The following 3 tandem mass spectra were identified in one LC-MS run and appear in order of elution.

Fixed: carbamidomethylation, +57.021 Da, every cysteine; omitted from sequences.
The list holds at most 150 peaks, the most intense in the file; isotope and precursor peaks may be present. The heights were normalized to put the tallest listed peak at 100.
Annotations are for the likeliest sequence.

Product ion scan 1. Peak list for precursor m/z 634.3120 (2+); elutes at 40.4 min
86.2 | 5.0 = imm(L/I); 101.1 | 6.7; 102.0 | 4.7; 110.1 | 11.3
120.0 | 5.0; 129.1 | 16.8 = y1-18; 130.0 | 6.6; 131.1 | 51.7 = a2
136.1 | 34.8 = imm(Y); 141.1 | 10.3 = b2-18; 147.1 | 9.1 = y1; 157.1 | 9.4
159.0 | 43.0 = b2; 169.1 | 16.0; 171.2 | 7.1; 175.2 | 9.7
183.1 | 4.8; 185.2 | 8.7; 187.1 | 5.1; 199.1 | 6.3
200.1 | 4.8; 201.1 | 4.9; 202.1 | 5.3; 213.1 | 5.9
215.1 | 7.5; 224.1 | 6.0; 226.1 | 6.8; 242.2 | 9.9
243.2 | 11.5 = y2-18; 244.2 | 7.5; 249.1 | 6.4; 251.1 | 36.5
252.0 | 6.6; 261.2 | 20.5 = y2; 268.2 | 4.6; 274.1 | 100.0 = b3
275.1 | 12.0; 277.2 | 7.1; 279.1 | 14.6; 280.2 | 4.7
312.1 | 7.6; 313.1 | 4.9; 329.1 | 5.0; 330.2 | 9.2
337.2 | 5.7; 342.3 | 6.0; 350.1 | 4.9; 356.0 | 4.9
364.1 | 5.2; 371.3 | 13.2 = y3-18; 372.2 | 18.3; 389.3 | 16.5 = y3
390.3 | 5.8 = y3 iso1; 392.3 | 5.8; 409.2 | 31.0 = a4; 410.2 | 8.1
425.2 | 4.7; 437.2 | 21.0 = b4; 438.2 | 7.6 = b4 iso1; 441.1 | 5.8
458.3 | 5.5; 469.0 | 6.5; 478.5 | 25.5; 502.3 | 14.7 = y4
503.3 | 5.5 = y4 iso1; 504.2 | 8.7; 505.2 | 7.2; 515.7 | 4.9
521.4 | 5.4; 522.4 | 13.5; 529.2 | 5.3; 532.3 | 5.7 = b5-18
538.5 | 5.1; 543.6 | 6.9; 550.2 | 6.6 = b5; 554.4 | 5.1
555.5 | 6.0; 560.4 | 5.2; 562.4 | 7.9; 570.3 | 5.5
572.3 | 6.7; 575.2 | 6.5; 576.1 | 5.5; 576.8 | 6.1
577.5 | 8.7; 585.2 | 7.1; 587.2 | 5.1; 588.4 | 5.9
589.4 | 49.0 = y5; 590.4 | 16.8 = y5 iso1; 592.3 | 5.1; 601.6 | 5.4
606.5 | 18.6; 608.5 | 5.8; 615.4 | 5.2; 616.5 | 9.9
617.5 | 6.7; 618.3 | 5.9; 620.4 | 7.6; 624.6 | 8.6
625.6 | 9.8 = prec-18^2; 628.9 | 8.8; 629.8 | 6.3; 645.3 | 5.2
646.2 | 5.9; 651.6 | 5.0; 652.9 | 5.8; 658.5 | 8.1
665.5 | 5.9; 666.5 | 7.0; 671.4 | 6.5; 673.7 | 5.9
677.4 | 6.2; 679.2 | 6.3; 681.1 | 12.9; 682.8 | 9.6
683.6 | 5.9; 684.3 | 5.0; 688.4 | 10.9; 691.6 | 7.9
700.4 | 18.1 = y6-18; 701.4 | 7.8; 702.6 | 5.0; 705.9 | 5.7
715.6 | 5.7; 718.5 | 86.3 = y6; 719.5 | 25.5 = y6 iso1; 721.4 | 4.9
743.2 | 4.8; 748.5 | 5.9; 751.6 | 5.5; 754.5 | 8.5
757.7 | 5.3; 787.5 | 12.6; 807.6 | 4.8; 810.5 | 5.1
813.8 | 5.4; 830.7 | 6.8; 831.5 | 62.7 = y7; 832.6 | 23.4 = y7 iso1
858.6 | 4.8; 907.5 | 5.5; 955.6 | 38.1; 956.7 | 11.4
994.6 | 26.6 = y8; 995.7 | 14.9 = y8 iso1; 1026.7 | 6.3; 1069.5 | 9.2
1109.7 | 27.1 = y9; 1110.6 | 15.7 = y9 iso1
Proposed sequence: SADYIESLQNK
Confidence in the match: firm, 99%
Other contenders: none found

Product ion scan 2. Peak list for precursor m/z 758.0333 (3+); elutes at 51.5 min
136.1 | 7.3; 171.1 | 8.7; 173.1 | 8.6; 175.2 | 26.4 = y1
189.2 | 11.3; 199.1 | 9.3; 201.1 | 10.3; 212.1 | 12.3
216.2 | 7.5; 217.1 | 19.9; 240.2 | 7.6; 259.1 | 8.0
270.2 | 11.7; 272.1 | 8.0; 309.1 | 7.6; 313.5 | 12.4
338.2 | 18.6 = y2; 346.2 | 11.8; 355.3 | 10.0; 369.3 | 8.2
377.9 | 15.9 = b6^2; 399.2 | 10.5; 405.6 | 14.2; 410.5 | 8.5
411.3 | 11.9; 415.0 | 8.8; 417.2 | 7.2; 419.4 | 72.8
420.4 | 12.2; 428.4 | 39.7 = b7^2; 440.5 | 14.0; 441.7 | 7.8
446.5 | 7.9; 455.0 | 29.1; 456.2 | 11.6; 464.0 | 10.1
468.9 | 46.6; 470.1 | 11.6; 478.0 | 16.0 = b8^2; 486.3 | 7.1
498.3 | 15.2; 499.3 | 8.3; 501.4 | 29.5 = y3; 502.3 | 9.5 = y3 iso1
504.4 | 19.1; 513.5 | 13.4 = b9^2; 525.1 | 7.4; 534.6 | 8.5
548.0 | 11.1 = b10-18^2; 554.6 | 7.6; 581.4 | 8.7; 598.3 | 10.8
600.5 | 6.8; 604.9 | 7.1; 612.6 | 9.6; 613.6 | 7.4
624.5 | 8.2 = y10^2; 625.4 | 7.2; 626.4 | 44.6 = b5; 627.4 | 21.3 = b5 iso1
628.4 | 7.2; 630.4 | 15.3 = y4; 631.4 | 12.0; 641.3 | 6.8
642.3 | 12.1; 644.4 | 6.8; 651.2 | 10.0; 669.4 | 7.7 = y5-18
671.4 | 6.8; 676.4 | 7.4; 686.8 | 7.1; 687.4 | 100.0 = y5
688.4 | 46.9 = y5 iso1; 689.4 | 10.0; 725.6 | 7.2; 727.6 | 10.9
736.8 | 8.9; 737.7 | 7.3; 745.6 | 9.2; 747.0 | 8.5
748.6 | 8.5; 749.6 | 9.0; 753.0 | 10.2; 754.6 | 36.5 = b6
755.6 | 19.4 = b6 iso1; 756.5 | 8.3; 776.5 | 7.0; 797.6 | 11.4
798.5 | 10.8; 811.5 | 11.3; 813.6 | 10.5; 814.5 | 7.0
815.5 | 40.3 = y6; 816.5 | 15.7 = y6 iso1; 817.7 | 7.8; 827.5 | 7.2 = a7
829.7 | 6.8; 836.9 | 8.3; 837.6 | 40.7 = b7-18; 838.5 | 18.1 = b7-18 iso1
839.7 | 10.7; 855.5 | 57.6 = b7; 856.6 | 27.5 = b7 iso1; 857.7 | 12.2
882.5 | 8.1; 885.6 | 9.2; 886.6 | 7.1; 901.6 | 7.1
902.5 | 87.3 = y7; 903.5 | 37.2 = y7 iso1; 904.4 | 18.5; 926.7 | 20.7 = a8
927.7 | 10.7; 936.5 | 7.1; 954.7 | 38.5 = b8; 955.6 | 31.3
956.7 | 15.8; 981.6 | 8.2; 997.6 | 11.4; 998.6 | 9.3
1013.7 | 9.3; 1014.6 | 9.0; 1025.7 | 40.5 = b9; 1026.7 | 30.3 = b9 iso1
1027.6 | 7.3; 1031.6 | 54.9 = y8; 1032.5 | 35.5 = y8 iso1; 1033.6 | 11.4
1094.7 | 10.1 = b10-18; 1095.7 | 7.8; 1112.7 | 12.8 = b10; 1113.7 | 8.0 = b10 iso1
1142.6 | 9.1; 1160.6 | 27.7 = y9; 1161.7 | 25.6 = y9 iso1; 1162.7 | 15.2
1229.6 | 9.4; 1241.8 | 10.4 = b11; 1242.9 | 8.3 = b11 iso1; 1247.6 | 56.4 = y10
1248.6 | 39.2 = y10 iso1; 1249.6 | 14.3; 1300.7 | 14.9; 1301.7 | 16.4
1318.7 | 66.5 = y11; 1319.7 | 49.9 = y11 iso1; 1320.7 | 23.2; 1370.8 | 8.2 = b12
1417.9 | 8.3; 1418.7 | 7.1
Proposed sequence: IRDLQQTVASEESQGEYYR
Confidence in the match: firm, 99%
Other contenders: none found

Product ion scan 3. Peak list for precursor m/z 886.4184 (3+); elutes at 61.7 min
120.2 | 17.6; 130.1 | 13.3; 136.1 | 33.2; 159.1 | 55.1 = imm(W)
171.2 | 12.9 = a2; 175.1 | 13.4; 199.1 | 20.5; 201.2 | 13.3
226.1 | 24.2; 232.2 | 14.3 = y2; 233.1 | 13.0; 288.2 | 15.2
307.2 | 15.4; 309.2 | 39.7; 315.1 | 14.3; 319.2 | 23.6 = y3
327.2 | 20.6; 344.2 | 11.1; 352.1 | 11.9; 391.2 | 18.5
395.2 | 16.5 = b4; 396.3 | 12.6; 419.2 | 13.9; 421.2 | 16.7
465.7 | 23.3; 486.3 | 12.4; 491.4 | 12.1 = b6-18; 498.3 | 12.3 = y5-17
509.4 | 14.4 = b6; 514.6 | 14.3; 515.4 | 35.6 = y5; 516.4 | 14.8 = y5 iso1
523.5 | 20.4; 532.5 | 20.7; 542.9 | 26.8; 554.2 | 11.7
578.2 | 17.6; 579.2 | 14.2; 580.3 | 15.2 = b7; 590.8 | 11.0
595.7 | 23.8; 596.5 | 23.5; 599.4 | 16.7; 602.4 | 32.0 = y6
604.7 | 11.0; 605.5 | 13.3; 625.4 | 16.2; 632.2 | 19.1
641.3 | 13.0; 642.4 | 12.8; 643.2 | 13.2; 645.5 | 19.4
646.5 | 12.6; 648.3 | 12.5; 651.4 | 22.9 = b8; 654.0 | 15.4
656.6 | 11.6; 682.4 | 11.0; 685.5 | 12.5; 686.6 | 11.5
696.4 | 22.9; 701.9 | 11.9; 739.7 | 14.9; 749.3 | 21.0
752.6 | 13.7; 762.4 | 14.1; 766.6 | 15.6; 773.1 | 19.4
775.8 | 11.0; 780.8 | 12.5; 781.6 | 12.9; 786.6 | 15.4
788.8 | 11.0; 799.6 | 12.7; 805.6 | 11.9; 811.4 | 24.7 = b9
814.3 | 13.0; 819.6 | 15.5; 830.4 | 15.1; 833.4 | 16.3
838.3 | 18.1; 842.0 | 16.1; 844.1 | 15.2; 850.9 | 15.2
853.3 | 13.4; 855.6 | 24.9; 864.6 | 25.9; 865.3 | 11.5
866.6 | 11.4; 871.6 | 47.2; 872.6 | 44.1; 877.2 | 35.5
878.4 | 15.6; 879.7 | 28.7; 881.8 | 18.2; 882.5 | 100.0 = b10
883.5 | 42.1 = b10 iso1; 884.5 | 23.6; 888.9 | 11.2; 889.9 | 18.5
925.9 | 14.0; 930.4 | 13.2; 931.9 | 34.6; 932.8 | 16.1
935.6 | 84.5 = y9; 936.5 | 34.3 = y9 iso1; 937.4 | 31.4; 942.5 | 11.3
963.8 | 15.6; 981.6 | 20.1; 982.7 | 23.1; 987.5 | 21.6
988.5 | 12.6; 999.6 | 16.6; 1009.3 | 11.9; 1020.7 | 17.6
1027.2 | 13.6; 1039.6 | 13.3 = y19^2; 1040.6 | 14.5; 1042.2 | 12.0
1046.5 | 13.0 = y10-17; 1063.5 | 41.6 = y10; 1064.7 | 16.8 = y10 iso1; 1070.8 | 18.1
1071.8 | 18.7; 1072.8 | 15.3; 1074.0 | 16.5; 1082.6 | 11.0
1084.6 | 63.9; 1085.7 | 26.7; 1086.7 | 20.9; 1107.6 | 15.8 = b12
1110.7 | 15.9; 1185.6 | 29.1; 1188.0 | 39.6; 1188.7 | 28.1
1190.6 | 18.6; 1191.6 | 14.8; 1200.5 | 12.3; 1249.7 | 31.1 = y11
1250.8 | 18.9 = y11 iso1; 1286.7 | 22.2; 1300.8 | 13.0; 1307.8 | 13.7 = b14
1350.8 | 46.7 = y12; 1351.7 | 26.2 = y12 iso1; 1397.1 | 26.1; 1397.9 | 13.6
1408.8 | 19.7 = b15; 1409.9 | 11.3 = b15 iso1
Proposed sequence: TPPVGGAACAPQTVTWQGEM[Oxidation]SPVSGR
Confidence in the match: firm, 99%
Other contenders: none found

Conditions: The biological source of the sample is Toxoplasma gondii. Isolated conoid preparation run on 12% Bis-Tris SDS-PAGE, lanes cut into three sections and pooled, in-gel trypsin digestion; 2 h gradient on C18 CSH nanocolumn, Orbitrap Eclipse OT-IT-HCD. Protease: trypsin. Instrument: Orbitrap Eclipse. Fragment masses are of low resolution, good to about 0.5 m/z.